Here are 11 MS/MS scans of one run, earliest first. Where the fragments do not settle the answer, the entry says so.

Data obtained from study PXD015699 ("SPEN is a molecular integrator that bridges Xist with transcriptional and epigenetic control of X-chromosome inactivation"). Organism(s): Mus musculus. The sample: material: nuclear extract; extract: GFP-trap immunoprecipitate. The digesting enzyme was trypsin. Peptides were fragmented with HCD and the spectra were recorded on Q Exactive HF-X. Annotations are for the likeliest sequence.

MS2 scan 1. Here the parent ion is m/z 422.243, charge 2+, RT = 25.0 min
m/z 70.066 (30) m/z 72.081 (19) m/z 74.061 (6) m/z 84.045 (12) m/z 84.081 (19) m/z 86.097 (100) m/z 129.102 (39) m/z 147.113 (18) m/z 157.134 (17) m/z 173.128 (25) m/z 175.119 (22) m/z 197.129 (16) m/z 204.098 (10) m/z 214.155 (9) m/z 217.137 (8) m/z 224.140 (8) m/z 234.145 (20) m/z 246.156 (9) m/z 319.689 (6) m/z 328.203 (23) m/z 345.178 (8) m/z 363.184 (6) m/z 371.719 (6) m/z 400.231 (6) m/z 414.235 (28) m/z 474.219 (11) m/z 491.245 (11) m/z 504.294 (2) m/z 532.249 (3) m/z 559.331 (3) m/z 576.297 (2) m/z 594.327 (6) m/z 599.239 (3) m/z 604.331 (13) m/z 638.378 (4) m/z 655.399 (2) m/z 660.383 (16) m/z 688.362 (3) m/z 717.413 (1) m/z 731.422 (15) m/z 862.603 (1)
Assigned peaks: nothing assigned
Best match: unknown
Measured neutral mass: 842.471 Da

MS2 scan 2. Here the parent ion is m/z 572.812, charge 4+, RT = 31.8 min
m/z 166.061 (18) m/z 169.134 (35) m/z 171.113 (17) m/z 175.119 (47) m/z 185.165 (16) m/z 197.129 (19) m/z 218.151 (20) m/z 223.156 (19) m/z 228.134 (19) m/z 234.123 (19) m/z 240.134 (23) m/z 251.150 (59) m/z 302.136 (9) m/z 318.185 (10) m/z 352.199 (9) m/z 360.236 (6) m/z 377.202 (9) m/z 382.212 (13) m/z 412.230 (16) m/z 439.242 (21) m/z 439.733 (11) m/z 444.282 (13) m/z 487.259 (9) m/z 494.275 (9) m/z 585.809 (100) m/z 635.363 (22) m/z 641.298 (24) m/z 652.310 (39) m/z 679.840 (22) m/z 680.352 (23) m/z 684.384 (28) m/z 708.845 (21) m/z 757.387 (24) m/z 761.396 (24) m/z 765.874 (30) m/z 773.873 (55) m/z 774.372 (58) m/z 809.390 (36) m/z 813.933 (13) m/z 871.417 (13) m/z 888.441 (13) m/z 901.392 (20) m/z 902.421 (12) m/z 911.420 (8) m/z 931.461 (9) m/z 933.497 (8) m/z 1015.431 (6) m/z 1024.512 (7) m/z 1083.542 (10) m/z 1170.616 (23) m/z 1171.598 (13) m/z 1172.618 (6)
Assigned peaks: y4 (444.28), y8 (888.44), y11 +PGK (1170.62), y11++ (585.81), y17++ (933.50), b2 +LH (251.15), b3 +T (352.20), y8-NH3 (871.42), b15-NH3++ (813.93), a2 (223.16), int TAE (302.14)
Best match: LHTAELEKPVPGKQDNSPSLK (confidence 0.90)
Formula: C100H166N28O33; Bond coverage: 6 of 20; From protein: Mismatch repair endonuclease PMS2 (Pms2, P54279); Measured neutral mass: 2287.219 Da

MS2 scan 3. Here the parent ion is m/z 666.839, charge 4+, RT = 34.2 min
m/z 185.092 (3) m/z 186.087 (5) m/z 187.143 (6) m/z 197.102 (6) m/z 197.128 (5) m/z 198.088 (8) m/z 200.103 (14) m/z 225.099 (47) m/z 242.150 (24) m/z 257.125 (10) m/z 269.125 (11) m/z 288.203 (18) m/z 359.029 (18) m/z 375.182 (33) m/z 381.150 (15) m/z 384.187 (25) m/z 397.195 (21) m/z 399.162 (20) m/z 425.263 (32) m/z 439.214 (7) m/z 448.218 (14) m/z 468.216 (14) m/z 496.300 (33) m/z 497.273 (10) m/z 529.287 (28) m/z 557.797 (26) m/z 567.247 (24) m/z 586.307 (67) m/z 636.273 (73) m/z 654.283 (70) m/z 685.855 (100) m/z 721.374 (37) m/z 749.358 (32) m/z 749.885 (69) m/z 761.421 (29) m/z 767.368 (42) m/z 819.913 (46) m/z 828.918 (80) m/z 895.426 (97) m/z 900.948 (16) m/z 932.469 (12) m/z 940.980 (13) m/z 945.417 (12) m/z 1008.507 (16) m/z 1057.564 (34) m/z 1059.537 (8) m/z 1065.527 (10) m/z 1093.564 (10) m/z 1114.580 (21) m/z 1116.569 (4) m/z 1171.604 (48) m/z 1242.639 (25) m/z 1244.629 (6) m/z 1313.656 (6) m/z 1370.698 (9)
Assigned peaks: y2 +LR (288.20), y3 +H (425.26), y4 +A (496.30), y6 +QH (761.42), y9 +PAQ (1057.56), y9++ (529.29), y10 +G (1114.58), y10++ (557.80), y11 +G (1171.60), y11++ (586.31), y12 +A (1242.64), y14 +GA (1370.70), y14++ (685.86), y15++ +A (721.37), y16++ +G (749.89), y18++ +GT (828.92), b2 +SH (225.10), b4 +SS (399.16), b6 +PA (567.25), b7 +S (654.28), b8 +L (767.37), b8++ (384.19), b9 +Q (895.43), b9++ (448.22), b10 +L (1008.51), b11 +G (1065.53), y18-H2O++ (819.91), y20-NH3++ (940.98), b4-H2O (381.15), b7-H2O (636.27), b8-H2O (749.36), b8-H2O++ (375.18), b9-H2O++ (439.21), a2 (197.10), int SP (185.09), int GAG (186.09), int AQ (200.10), int LQ (242.15), int QQ (257.13), int PASLQ (497.27)
Best match: SHSSPASLQLGTGAGAAGGPAQQHAHLR (confidence 0.99)
Formula: C111H178N40O37; Bond coverage: 19 of 27; From protein: WW domain-containing transcription regulator protein 1 (Wwtr1, Q9EPK5); Measured neutral mass: 2663.327 Da

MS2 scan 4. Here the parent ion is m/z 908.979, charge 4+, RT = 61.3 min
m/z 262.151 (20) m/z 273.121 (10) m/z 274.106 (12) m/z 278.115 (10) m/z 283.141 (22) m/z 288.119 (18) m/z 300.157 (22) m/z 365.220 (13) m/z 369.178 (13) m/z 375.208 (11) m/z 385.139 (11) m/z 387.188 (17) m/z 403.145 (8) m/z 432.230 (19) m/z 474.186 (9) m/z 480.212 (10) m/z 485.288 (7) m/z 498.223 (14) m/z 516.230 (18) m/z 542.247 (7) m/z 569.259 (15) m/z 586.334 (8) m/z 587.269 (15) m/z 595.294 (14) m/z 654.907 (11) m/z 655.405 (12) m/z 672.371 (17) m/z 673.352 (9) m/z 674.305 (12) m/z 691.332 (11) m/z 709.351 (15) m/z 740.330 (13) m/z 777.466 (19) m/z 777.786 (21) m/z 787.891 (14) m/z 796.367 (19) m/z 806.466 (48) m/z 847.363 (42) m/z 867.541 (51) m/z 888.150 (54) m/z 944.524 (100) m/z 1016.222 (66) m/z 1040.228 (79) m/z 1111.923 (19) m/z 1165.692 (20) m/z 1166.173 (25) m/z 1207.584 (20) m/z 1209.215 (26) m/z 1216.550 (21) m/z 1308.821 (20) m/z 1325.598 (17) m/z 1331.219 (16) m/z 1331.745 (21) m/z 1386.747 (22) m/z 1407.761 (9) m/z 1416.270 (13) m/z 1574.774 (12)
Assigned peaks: y13 (1308.82), y13++ (654.91), y17++ (867.54), y22++ (1165.69), y22+++ (777.47), y23+++ +S (806.47), y25++ +ED (1331.22), y27++ +GI (1416.27), y27+++ (944.52), y29+++ +SQ (1016.22), y32+++ +SEA (1111.92), b3 +LGE (300.16), b4 +S (387.19), b5 +E (516.23), b6 +A (587.27), b7 +S (674.31), b12 (1216.55), y27-NH3++ (1407.76), b4-H2O (369.18), b5-H2O (498.22), b6-H2O (569.26), int SQG (273.12), int GES (274.11), int SEA (288.12), int GESE (403.15), y13++ isotope (655.41)
Best match: LGESEASQGIEDSPFQHSPLSKPIVRPAAGSLLSK (confidence 0.90)
Formula: C159H258N44O53; Bond coverage: 11 of 34; From protein: Germinal-center associated nuclear protein (Mcm3ap, Q9WUU9); Measured neutral mass: 3631.887 Da

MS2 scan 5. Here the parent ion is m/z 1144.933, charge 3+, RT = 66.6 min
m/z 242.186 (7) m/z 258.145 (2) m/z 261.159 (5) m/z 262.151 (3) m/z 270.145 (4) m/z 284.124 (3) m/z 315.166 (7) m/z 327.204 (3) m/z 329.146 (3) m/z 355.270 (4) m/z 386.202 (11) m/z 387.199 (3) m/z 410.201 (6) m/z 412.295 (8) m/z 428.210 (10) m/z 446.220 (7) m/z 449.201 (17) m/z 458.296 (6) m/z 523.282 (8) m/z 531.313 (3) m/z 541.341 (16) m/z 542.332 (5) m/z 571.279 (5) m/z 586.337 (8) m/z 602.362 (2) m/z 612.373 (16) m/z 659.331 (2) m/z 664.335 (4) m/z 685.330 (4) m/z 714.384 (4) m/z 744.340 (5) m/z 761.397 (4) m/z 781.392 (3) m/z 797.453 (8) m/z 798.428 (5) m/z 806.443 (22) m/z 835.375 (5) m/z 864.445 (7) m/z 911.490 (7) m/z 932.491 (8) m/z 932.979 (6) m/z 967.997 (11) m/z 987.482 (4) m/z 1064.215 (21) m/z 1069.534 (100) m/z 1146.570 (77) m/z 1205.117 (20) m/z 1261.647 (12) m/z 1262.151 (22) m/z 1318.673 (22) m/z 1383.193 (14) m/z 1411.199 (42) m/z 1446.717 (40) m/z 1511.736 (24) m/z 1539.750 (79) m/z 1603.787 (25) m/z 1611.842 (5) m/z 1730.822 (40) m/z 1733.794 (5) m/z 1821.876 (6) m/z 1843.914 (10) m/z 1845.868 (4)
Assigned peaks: y2 +SR (262.15), y5 +LNL (602.36), y14++ (806.44), y16++ +HD (932.49), y17++ +A (968.00), y21++ (1205.12), y22++ +L (1261.65), y23++ +N (1318.67), y25++ +GQ (1411.20), y26++ +A (1446.72), y28++ +GE (1539.75), y29++ +K (1603.79), b3 +LIK (355.27), b4 +G (412.30), b5 +E (541.34), b6 +A (612.37), b8 +GQ (797.45), b9 +N (911.49), int IK (242.19), int KGE (315.17), int KGEA (386.20), y22++ isotope (1262.15)
Best match: LIKGEAGQNLLETMAHDRLSQSGHMLLNLSR (confidence 0.90)
Formula: C145H246N46O46S2; Bond coverage: 13 of 30; From protein: E3 SUMO-protein ligase RanBP2 (Ranbp2, Q9ERU9); Measured neutral mass: 3431.777 Da

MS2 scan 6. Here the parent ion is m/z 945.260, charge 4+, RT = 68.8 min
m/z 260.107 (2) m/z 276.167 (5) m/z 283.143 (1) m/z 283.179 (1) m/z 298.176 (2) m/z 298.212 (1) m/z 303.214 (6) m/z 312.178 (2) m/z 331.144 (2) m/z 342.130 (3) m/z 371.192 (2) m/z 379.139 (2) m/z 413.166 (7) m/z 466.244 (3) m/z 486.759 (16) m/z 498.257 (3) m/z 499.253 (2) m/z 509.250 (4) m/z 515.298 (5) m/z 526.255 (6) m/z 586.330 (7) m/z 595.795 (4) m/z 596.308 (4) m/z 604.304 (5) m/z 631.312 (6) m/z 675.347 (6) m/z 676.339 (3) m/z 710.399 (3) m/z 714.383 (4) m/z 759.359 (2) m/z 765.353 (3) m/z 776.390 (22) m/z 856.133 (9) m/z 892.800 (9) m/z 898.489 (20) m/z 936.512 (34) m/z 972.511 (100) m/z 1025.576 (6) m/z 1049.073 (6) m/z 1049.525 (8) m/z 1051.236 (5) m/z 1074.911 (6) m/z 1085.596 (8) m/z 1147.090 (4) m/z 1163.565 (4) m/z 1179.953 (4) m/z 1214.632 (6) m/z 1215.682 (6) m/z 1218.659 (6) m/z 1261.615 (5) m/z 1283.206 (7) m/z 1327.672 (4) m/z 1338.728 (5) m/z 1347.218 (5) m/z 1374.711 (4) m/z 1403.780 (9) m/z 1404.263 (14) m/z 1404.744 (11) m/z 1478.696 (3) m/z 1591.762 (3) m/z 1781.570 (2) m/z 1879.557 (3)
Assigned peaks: y2 +TR (276.17), y5 +AQE (604.30), y6 +A (675.35), y7 +T (776.39), y9 +PV (972.51), y9++ (486.76), y10 +I (1085.60), y11 +E (1214.63), y18++ (1025.58), b3 +LQE (371.19), b4 +Q (499.25), b6 +EH (765.35), b10 (1163.57), b13 +SVE (1478.70), b18++ (1049.07), b21++ +PLE (1218.66), b23++ +KE (1347.22), b23+++ (898.49), b24++ +I (1403.78), y7-NH3 (759.36), int PVT (298.18)
Best match: LQEQEHAVLDSVELHLRVPLEKEIPVTAAQETR (confidence 0.90)
Formula: C165H273N47O54; Bond coverage: 15 of 32; From protein: Sentrin-specific protease 1 (Senp1, P59110); Measured neutral mass: 3777.011 Da

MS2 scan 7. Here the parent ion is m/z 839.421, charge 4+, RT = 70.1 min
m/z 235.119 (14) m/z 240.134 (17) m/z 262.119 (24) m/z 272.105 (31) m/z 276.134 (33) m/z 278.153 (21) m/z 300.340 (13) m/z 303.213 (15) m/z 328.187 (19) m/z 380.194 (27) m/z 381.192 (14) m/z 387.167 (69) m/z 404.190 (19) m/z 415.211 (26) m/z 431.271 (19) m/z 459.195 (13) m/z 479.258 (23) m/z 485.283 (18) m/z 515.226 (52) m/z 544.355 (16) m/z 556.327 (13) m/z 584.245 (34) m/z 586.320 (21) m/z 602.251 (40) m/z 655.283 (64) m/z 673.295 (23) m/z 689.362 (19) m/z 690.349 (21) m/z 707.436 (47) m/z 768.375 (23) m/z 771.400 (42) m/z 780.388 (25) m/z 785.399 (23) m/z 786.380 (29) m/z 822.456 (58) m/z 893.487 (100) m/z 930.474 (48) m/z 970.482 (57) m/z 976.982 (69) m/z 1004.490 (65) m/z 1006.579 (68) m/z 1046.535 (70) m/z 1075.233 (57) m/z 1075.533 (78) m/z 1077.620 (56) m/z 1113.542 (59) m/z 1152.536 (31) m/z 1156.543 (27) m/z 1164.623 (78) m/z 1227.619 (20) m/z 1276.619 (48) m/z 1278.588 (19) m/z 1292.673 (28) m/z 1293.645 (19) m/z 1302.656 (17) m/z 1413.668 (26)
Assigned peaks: y2 +MK (278.15), y3 +H (415.21), y6 +GLW (771.40), y9 +LND (1113.54), y10 +Y (1276.62), y11 +H (1413.67), y16++ (970.48), y28+++ (1075.23), b12 (1302.66), y18-H2O++ (1046.54), b3-H2O (272.11), b11-H2O (1227.62), a3 (262.12)
Best match: MSAEDIEKVNKGIGIENIHYLNDGLWHMK (confidence 0.90)
Formula: C148H232N40O45S2; Bond coverage: 9 of 28; From protein: Malignant T-cell-amplified sequence 1 (Mcts1, Q9DB27); Measured neutral mass: 3353.655 Da

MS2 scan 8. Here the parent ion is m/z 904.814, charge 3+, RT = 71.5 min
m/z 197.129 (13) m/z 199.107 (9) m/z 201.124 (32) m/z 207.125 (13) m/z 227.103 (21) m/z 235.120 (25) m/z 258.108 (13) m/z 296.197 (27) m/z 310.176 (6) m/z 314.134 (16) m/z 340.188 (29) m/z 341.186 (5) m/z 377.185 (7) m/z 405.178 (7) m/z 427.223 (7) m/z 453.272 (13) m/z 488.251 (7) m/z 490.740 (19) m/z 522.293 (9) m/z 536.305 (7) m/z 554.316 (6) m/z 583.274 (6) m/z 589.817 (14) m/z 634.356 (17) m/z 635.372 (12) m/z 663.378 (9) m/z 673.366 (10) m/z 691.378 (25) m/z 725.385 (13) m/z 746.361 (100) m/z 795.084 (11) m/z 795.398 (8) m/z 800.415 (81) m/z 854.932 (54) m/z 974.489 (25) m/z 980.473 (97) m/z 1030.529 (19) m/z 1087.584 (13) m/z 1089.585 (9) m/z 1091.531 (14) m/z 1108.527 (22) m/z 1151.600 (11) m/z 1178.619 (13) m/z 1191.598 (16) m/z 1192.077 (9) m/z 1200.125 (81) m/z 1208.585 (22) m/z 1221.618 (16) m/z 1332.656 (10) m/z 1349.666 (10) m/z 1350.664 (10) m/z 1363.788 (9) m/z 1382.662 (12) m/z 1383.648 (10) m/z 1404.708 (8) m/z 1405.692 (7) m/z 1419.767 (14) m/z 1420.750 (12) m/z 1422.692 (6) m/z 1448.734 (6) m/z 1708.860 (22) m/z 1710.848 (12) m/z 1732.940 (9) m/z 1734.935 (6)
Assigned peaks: y7 (746.36), y9 +PH (980.47), y9++ (490.74), y10 +Q (1108.53), y11 +I (1221.62), y12 +Q (1349.67), y13 +V (1448.73), y15 +PY (1708.86), y15++ (854.93), y18++ +LTH (1030.53), y20++ +EL (1151.60), y21++ +P (1200.13), y21+++ (800.42), b2 +IS (201.12), y12-NH3 (1332.66), y21-NH3++ (1191.60), b3-H2O (296.20), b5-H2O (522.29), b6-H2O (635.37), int PE-CO (199.11), int HP-CO (207.13), int PE (227.10), int HP (235.12), int IPE (340.19), int IPEL (453.27), int PYVQ (488.25), int PELLT (554.32), int PELLTH (691.38), y12 isotope (1350.66)
Best match: ISIPELLTHPYVQIQPHPGSQMAR (confidence 0.90)
Formula: C122H194N34O34S; Bond coverage: 11 of 23; From protein: Dual specificity protein kinase TTK (Ttk, P35761); Measured neutral mass: 2711.420 Da

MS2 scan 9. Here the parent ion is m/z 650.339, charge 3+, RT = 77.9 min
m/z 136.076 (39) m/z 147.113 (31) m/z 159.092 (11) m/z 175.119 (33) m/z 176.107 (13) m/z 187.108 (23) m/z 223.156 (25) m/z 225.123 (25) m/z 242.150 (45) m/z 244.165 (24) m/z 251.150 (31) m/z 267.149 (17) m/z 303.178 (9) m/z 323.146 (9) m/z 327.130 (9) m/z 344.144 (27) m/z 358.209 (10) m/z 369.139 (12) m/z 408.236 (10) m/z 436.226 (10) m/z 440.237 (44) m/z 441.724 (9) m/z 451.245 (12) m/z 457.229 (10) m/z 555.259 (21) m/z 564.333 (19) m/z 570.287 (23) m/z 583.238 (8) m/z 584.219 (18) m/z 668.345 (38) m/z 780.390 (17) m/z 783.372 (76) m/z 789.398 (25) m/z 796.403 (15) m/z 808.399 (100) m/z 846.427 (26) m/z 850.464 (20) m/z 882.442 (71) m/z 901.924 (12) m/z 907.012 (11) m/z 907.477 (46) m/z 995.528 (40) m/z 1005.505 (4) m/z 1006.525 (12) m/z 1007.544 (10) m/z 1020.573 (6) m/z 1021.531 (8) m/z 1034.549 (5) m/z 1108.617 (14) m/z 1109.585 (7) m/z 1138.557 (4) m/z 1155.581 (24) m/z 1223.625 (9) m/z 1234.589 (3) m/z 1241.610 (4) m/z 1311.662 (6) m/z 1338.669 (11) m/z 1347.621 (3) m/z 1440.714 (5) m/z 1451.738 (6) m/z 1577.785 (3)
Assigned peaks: nothing assigned
Best match: no reliable match
Measured neutral mass: 1947.995 Da
A peptide near this m/z would explain some peaks: RFFIEDVVLANHPNLFNPDNPK (4+), giving y1 (147.11), y2 (244.17), y3 (358.21), b3 (451.25), b4 (564.33), y5 (570.29), b6 (808.40), y10 (1155.58)

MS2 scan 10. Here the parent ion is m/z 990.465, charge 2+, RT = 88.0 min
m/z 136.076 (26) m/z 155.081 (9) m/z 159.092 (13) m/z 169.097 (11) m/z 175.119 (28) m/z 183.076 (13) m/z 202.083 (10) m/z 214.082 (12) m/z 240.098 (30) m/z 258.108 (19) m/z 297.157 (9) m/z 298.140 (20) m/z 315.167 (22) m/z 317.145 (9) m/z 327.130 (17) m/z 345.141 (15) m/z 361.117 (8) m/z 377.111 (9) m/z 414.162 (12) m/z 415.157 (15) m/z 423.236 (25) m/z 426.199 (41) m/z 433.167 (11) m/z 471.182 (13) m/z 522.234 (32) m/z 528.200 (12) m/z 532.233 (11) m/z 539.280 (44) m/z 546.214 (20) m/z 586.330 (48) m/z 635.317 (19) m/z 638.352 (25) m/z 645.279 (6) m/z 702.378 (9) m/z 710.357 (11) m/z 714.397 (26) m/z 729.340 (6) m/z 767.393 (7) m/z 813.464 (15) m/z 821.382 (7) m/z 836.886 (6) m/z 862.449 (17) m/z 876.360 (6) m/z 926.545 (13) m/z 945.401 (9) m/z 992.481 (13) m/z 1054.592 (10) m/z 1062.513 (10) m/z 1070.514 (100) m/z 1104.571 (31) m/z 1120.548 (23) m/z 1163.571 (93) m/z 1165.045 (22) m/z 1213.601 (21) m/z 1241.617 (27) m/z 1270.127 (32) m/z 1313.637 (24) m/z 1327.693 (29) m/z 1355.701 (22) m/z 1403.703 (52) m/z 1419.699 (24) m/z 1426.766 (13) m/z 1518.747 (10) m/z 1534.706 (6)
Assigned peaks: y1 +R (175.12), y4 +SME (522.23), y5 +L (635.32), y7 +NL (862.45), y9 +LE (1104.57), y12 +PAM[+15.9949] (1419.70), y12++ (710.36), b3 +LSN (315.17), b8 (876.36), y12-CH4SO (1355.70), b3-H2O (297.16), b3-NH3 (298.14)
Best match: LSNMDPAM[+15.9949]LENLLSMER (confidence 0.85); LSNM[+15.9949]DPAMLENLLSMER (confidence 0.10)
The site of the modification is ambiguous.
Formula: C81H138N22O29S3; Bond coverage: 7 of 16; From protein: Kinesin-like protein KIF22 (Kif22, Q3V300); Measured neutral mass: 1978.915 Da

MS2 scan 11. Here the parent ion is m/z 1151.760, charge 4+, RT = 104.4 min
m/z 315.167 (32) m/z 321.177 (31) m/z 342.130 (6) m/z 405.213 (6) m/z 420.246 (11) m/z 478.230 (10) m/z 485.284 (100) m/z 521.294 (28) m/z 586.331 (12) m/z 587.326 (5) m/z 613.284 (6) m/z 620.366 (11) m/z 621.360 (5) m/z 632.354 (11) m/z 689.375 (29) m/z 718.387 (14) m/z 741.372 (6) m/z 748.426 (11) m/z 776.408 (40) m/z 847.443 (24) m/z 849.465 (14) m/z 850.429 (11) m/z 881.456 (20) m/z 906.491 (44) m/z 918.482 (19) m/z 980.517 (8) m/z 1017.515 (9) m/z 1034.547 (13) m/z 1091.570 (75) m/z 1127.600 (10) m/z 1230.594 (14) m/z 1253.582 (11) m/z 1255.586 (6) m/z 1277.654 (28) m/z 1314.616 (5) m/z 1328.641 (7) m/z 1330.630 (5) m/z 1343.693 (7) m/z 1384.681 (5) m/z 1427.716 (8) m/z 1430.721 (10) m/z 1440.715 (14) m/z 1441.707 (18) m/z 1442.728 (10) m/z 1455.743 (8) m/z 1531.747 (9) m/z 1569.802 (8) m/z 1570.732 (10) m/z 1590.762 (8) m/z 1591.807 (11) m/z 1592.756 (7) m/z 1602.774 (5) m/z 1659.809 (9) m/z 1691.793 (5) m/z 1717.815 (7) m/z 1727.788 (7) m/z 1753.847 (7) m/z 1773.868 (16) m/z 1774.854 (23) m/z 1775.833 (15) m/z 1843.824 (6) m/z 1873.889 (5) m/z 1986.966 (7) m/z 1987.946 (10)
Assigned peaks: nothing assigned
Best match: unknown
Measured neutral mass: 4603.011 Da